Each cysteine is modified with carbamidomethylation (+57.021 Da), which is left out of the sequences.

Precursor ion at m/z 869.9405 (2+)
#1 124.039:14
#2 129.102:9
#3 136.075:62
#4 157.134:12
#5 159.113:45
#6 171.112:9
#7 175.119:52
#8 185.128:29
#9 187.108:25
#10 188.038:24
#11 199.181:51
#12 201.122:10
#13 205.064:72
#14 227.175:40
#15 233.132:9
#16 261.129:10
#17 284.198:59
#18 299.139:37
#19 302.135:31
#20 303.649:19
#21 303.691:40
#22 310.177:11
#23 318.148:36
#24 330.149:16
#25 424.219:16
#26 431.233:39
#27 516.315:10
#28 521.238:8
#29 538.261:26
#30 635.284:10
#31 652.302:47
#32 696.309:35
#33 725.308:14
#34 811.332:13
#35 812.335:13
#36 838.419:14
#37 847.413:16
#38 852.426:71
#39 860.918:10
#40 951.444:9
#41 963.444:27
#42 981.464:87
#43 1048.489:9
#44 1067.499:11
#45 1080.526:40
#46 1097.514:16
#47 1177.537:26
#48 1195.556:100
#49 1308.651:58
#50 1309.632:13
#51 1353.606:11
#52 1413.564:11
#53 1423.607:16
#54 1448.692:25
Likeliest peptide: LLGM[Oxidation]IDVESLNNNYK
Estimated confidence: very high, 99%
Modified residues: oxidation on M4
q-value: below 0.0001
Organism: Streptococcus mutans
Observed mass: 1737.866 Da
Order taken from the database: S9-L10, Y14-K15
Annotated peaks:
129.10	y1-H2O
136.08	Imm-Y
171.11	internal LG
199.18	a2
201.12	internal SL
205.06	internal GM[Oxidation]
227.18	b2
233.13	internal M[Oxidation]I-CO
261.13	internal M[Oxidation]I
284.20	b3
310.18	y2
318.15	internal LGM[Oxidation]
424.22	y3
431.23	b4
521.24	y4-NH3
538.26	y4
635.28	y5-NH3
652.30	y5
852.43	y7
860.92	precursor-H2O++
963.44	y8-H2O
981.46	y8
1080.53	y9
1177.54	y10-H2O
1195.56	y10
1308.65	y11

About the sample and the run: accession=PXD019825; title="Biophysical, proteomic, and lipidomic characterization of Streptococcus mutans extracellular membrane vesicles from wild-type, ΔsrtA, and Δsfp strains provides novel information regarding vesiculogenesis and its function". The sample under study is from Streptococcus mutans serotype C. Conditions of this sample: material: cytoplasmic membrane; medium: Terleckyj defined medium; genotype: wild type. Proteolysis: trypsin. Acquisition instrument: Q Exactive HF.